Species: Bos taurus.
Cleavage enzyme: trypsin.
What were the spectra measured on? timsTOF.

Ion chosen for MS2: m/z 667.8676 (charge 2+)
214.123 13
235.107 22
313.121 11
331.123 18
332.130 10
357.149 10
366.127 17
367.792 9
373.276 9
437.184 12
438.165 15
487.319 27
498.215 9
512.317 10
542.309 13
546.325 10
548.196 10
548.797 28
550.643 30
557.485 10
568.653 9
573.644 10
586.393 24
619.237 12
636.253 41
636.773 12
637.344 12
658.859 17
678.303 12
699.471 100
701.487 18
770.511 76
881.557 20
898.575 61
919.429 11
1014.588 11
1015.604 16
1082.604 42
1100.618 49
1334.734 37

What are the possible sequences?
- AYSDQAIVNLLK, 99%

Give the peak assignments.
373.276: y3; 487.319: y4; 586.393: y5; 699.471: y6; 770.511: y7; 898.575: y8; 1100.618: y10; 235.107: b2; 636.253: b6; 881.557: y8-NH3; 1082.604: y10-H2O; 542.309: y10-NH3++; 548.196: b5-NH3; 619.237: b6-NH3; 658.859: p-H2O++; 331.123: SDQ internal; 366.127: YSD internal

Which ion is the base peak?
The annotation at m/z 699.471 is y6, which stands for the last 6 residues (IVNLLK), charge 1+.

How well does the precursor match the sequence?
Computed m/z 667.8694, giving -2.6 ppm error.